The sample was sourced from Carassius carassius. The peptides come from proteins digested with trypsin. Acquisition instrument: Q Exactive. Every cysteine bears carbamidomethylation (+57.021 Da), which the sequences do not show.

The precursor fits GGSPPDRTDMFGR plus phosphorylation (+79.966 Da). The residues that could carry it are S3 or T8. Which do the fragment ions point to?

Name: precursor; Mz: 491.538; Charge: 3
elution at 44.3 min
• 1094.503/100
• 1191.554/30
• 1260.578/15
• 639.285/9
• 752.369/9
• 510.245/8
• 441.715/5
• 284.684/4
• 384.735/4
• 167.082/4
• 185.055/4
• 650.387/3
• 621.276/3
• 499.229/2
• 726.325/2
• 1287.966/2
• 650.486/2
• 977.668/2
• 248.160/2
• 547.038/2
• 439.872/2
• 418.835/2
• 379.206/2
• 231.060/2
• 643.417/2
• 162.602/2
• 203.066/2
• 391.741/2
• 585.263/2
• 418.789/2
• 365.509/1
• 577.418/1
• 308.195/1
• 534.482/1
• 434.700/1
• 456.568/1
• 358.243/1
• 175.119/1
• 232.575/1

Site assignment: S3 (GGS(+79.97)PPDRTDMFGR). On the basis of y7^2 at 441.715, y9 at 1094.503 and y10 at 1191.554, the site that fits is S3, not T8.

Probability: 99%
Explained peaks: [(175.119, "y1"), (379.206, "y3"), (441.715, "y7^2"), (499.229, "y8^2"), (510.245, "y4"), (585.263, "int(PDRTD)"), (726.325, "y6"), (1094.503, "y9"), (1191.554, "y10"), (1260.578, "y11-H3PO4")]